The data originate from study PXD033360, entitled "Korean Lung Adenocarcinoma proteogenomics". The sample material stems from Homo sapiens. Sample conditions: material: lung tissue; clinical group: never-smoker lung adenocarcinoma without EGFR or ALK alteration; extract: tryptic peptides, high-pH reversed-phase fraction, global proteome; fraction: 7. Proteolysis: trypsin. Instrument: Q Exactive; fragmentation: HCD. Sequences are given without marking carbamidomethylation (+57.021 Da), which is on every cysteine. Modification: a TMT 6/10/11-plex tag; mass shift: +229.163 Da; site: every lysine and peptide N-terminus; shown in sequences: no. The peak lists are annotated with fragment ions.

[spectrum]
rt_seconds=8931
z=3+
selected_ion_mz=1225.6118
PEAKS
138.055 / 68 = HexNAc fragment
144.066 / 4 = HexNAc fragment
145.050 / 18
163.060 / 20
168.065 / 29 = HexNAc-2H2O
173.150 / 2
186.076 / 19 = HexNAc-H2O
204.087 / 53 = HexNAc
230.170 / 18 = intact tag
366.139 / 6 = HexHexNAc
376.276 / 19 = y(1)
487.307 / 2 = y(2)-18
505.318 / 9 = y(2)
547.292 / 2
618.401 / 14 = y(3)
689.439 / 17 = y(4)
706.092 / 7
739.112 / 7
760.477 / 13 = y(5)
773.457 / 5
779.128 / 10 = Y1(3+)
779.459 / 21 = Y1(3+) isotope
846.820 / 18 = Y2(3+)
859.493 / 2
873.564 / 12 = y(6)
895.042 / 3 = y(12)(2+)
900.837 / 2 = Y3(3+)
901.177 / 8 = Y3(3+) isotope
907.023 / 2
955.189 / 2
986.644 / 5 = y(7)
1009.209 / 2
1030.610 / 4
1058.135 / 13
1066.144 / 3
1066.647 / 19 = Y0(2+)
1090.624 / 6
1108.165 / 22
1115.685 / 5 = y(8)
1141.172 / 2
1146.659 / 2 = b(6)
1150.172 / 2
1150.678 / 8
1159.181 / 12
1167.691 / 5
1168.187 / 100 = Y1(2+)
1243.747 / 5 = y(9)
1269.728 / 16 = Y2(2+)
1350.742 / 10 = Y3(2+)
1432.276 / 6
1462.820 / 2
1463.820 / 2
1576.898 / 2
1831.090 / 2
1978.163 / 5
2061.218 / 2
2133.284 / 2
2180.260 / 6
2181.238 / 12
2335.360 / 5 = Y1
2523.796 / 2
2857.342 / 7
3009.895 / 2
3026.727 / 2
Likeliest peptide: N[+1540.5285]STKQEILAALEK with an M+2 precursor [90%]
PTMs: an N-glycan of composition HexNAc2Hex7 on N1
Formula: C144[13C]12H265N22[15N]3O73
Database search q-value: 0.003
Organism: Homo sapiens
Precursor neutral mass: 3673.814 Da (M+2 peak)
Residues the ladder does not order: S2-K4